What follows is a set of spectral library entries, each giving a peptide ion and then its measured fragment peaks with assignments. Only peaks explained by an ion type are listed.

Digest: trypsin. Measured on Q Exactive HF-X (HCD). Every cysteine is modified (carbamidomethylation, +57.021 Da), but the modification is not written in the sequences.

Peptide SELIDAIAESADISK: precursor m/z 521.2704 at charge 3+
129.1026[386] y1-H2O+
147.1130[171] y1+
189.0877[469] a2+
217.0824[703] b2+
234.1454[632] y2+
274.1038[278] internal-SAD
300.1555[323] internal-IDA
330.1665[438] b3+
342.2035[232] internal-LID
347.2293[388] y3+
403.1466[339] internal-ESAD
413.2401[201] internal-LIDA
462.2570[303] y4+
533.2913[305] y5+
540.2637[161] b5-H2O+
558.2766[174] b5+
611.3024[218] b6-H2O+
620.3253[1000] y6+
629.3156[497] b6+
749.3693[628] y7+
820.4050[899] y8+
Posterior probability: 0.99

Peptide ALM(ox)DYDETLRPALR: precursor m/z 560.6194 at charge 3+
136.0758[118] imm Y
157.1336[875] a2+
175.1191[199] y1+
185.1284[267] b2+
251.1018[35] internal-DY-CO
263.0696[92] internal-M(ox)D
268.1642[37] b3-CH4SO+
279.0970[35] internal-DY
332.1638[38] b3+
413.7665[98] y7++
439.2682[35] y4-NH3+
456.2929[146] y4+
469.2809[42] y8-H2O++
535.8015[252] y9++
539.2840[72] precursor-CH4SO+++
595.3687[35] y5-NH3+
617.3325[547] y10++
666.3311[44] y11-NH3++
674.8463[1000] y11++
716.3647[934] y12-CH4SO++
739.3542[47] y12-H2O++
748.3646[672] y12++
Posterior probability: 0.99

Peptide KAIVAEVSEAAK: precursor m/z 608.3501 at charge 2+
84.0815[603] imm K-NH3
86.0971[129] imm L/I
101.1078[105] a1+
102.0556[45] imm E
129.1026[1000] y1-H2O+
130.0865[100] y1-NH3+
147.1131[204] y1+
182.1299[59] b2-H2O+
183.1130[89] b2-NH3+
185.1652[105] internal-IV-CO
200.1394[178] b2+
213.1612[38] internal-IV
218.1499[120] y2+
285.2297[48] a3+
289.1877[93] y3+
295.2138[108] b3-H2O+
296.2001[45] b3-NH3+
300.1567[37] internal-VAE
313.2235[165] b3+
384.3002[61] a4+
412.2924[121] b4+
418.2316[47] y4+
483.3337[60] b5+
505.2637[99] y5+
599.3520[56] precursor-H2O++
599.8436[95] precursor-NH3++
604.3304[73] y6+
733.3730[136] y7+
804.4111[378] y8+
903.4800[352] y9+
1016.5621[213] y10+
1069.5974[34] b11+
1087.6016[219] y11+
Posterior probability: 0.99